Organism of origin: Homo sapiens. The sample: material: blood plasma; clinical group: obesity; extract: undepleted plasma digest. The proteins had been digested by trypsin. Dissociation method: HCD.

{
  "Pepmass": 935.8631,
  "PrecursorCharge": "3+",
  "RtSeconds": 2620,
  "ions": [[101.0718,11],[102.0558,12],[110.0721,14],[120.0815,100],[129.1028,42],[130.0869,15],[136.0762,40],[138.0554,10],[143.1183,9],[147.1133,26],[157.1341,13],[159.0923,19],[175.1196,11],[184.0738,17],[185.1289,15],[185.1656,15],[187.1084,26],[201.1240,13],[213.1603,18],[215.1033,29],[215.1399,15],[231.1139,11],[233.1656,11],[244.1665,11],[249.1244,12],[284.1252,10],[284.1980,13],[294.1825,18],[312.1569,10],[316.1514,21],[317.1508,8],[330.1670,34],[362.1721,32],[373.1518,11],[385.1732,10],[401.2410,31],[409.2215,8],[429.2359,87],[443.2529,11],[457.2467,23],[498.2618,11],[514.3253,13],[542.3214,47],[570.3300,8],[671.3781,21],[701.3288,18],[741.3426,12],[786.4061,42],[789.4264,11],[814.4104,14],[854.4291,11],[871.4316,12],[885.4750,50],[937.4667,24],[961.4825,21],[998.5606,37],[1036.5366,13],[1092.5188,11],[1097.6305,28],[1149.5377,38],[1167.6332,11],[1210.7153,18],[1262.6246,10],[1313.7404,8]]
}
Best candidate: ITDVIPSEAINELTVLVLVN(+0.98)TIYFK
Estimated probability: 0.99
Elemental formula: C131H213N27O40; Calculated monoisotopic mass: 2804.5463 Da; Share of listed intensity explained: 68%; From protein: Antithrombin-III (SERPINC1, P01008); Taxon: Homo sapiens; Neutral mass: 2804.567 Da; Stretches of unproven order: I1-T2, P6-V15
Fragment matches: 102.0558 E immonium, 120.0815 F immonium, 129.1028 y1-H2O, 130.0869 y1-NH3, 136.0762 Y immonium, 147.1133 y1, 157.1341 int(AI-CO), 185.1289 int(AI), 185.1656 int(VI-CO), 187.1084 int(DV-CO), 201.1240 int(TV), 213.1603 int(VI), 215.1033 int(DV), 215.1399 b2, 294.1825 y2, 312.1569 b3-H2O, 316.1514 int(TDV), 330.1670 b3, 385.1732 int(PSEA), 401.2410 a4, 429.2359 b4, 443.2529 int(ELTV), 457.2467 y3, 498.2618 int(PSEAI), 514.3253 a5, 542.3214 b5, 570.3300 y4, 671.3781 y5, 786.4061 y6, 885.4750 y7, 998.5606 y8, 1097.6305 y9, 1210.7153 y10